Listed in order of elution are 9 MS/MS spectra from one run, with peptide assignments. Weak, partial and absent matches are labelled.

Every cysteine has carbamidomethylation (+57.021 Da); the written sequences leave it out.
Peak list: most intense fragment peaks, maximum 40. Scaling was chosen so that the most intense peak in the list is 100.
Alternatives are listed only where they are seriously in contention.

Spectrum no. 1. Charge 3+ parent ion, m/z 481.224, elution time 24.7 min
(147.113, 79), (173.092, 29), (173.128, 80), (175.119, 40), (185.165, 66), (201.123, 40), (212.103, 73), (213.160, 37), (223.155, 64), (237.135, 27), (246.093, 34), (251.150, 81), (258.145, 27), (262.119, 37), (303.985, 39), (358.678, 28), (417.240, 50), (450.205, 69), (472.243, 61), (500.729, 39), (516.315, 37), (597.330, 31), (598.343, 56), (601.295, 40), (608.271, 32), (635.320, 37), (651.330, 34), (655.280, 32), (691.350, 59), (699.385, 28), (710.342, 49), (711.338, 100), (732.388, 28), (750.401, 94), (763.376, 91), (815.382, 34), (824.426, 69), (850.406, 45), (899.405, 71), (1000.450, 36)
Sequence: VHVEHNAMEGYR
Reliability: 0.90
Modified residues: none
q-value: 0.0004
Peaks accounted for:
| m/z | ion |
|---|---|
| 175.12 | y1 |
| 237.14 | b2 |
| 358.68 | b6²⁺ |
| 655.28 | y5 |

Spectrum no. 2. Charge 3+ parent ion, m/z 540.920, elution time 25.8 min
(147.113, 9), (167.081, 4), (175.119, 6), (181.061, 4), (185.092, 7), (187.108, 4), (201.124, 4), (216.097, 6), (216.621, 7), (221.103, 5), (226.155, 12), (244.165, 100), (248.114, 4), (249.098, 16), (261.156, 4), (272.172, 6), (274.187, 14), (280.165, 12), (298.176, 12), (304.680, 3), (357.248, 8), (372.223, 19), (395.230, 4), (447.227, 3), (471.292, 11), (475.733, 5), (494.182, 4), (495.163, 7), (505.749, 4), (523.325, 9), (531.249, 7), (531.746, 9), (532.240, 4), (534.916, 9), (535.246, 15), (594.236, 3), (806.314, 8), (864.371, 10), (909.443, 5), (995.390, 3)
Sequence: QHMDVTGEDHPLNK
Reliability: 0.90
Modified residues: none
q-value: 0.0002
Peaks accounted for:
| m/z | ion |
|---|---|
| 147.11 | y1 |
| 248.11 | b2-H2O |
| 249.10 | b2-NH3 |
| 261.16 | y2 |
| 304.68 | y5²⁺ |
| 471.29 | y4 |
| 494.18 | b4-H2O |
| 495.16 | b4-NH3 |
| 505.75 | y9²⁺ |
| 534.92 | prec-H2O³⁺ |
| 535.25 | prec-NH3³⁺ |
| 594.24 | b5-NH3 |
| 909.44 | y8 |
| 995.39 | b9-H2O |

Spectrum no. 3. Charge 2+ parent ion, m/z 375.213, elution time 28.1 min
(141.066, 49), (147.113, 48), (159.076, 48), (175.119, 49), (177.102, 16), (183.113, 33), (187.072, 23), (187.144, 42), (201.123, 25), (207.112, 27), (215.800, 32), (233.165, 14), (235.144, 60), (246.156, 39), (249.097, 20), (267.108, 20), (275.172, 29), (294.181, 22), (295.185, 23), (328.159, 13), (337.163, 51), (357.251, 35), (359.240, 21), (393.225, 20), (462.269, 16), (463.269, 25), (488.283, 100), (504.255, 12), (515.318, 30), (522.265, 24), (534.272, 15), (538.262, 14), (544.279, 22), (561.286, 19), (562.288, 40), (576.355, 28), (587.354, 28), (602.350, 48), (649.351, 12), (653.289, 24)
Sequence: FSSAPIK
Reliability: 0.98
Modified residues: none
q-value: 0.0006
Peaks accounted for:
| m/z | ion |
|---|---|
| 147.11 | y1 |
| 207.11 | a2 |
| 357.25 | y3 |
| 515.32 | y5 |
| 602.35 | y6 |

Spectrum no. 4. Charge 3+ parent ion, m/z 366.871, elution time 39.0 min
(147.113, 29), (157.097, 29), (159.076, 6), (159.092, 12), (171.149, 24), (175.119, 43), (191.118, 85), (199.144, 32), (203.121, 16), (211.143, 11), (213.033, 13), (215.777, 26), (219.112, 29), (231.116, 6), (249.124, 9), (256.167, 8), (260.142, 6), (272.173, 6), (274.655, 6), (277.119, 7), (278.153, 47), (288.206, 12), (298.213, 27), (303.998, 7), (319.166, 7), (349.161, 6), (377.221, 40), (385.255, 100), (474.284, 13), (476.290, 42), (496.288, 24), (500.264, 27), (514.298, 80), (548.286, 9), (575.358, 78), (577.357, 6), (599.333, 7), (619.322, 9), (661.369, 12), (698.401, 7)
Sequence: ITGEVMHALK
Reliability: 0.65
Peaks accounted for:
| m/z | ion |
|---|---|
| 147.11 | y1 |
| 500.26 | b5 |
| 599.33 | y5 |
| 698.40 | y6 |

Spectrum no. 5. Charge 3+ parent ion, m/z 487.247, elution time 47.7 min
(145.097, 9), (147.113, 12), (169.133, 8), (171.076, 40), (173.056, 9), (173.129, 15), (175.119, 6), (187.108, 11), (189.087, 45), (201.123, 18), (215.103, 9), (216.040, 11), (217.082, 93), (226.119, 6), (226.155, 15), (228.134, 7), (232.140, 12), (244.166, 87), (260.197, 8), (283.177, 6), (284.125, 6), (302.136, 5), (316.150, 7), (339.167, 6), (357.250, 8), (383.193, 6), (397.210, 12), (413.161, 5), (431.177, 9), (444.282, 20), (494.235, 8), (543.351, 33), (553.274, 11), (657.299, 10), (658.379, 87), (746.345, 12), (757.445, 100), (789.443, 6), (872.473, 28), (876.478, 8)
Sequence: SLEEEKLEEEPK
Reliability: 0.90
Modified residues: none
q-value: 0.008
Peaks accounted for:
| m/z | ion |
|---|---|
| 147.11 | y1 |
| 173.13 | a2 |
| 187.11 | y3²⁺ |
| 201.12 | b2 |
| 226.16 | y2-H2O |
| 244.17 | y2 |
| 316.15 | y5²⁺ |
| 872.47 | y7 |
Likely also present: TDVDVSLPK, 2+, precursor 487.26. Ions: b2 217.08, y3 357.25, b4 431.18, y4 444.28, y5 543.35, y6 658.38, y7 757.45

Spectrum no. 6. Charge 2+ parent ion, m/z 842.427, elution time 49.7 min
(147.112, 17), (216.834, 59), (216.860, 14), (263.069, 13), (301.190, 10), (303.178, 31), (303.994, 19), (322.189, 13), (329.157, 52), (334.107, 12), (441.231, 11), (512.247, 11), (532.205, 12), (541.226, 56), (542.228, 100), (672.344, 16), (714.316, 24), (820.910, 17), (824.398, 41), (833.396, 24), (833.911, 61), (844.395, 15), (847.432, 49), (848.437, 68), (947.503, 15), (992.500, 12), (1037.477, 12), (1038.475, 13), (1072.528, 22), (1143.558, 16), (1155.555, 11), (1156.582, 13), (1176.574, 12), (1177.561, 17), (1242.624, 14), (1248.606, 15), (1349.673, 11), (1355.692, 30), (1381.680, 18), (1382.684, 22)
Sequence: RGDFPEAAPLTPEQR
Reliability: 0.60
Peaks accounted for:
| m/z | ion |
|---|---|
| 303.18 | y2 |
| 329.16 | b3 |
| 441.23 | int. LTPE |
| 512.25 | y4-NH3 |
| 833.91 | prec-NH3²⁺ |
| 844.40 | b8 |
| 1355.69 | y12 |
| 1381.68 | b13 |
| 1382.68 | b13 isotope |

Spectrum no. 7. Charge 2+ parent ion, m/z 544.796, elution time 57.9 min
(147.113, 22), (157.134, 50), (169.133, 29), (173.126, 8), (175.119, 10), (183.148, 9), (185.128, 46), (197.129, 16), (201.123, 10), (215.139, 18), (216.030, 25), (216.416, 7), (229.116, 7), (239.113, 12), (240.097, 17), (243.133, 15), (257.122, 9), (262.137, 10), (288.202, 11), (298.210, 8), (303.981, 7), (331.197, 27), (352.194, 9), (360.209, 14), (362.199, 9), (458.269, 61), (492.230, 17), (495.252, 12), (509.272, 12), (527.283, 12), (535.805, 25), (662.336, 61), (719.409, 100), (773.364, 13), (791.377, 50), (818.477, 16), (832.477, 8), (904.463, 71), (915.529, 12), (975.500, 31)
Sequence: LALEGLTEDK
Reliability: 0.99
Modified residues: none
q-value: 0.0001
Peaks accounted for:
| m/z | ion |
|---|---|
| 147.11 | y1 |
| 157.13 | a2 |
| 185.13 | b2 |
| 197.13 | int. LT-H2O |
| 215.14 | int. LT |
| 243.13 | int. LE |
| 262.14 | y2 |
| 298.21 | b3 |
| 492.23 | y4 |
| 662.34 | y6 |
| 773.36 | y7-H2O |
| 791.38 | y7 |
| 904.46 | y8 |
| 975.50 | y9 |

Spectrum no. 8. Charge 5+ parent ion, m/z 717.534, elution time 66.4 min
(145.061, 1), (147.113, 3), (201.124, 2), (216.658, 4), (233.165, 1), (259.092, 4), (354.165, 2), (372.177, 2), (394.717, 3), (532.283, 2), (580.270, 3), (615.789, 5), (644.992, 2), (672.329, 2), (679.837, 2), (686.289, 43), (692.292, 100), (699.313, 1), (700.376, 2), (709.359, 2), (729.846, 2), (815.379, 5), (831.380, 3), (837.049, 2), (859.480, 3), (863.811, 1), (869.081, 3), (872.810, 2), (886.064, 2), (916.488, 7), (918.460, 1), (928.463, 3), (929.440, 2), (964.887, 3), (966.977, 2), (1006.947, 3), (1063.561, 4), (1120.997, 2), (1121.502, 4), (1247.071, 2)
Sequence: KLAEEEDLFDSAHPEEGDLDLANESTAHAQSSK
Reliability: 0.90
Modified residues: none
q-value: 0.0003
Peaks accounted for:
| m/z | ion |
|---|---|
| 147.11 | y1 |
| 580.27 | y11²⁺ |
| 615.79 | y12²⁺ |
| 672.33 | y13²⁺ |
| 729.85 | y14²⁺ |
| 815.38 | b7 |
| 837.05 | y24³⁺ |
| 886.06 | y25³⁺ |
| 928.46 | b8 |
| 1006.95 | b18²⁺ |
| 1121.00 | b20²⁺ |
| 1121.50 | b20²⁺ isotope |

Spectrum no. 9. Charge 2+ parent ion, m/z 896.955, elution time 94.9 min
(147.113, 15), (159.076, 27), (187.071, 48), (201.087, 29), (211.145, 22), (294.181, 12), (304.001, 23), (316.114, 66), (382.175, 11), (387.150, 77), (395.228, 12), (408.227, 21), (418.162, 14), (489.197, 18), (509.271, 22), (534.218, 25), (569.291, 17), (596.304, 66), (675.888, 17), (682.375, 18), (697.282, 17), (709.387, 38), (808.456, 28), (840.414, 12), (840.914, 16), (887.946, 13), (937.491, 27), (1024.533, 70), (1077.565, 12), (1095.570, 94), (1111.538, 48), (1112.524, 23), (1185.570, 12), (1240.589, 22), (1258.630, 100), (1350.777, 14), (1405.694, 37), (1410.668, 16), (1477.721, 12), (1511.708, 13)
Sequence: LPATGLEPEEFDVFTK
Reliability: 0.98
Modified residues: none
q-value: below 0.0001
Peaks accounted for:
| m/z | ion |
|---|---|
| 147.11 | y1 |
| 211.15 | b2 |
| 395.23 | y3 |
| 682.38 | b7 |
| 840.41 | y15²⁺ |
| 840.91 | y15²⁺ isotope |
| 887.95 | prec-H2O²⁺ |
| 1111.54 | y9 |
| 1240.59 | y10 |
| 1410.67 | y12 |
| 1511.71 | y13 |
Likely also present: DAEAFYASEVLSTNFK, 2+, precursor 896.43. Ions: b2 187.07, y2 294.18, b3 316.11, b4 387.15, y4 509.27, b5 534.22, y5 596.30, b6 697.28, y6 709.39, y7 808.46, y8 937.49, y9 1024.53, y10 1095.57, y11 1258.63, y12 1405.69

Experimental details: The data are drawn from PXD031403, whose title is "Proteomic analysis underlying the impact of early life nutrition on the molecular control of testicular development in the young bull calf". The material is from Bos taurus. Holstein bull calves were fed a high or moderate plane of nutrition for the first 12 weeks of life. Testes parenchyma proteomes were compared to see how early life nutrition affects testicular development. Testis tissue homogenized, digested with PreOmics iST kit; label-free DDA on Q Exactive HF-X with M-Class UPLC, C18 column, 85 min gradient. The sample: material: testes parenchyma. Protein digestion was performed with trypsin. Precursor fragmentation: HCD.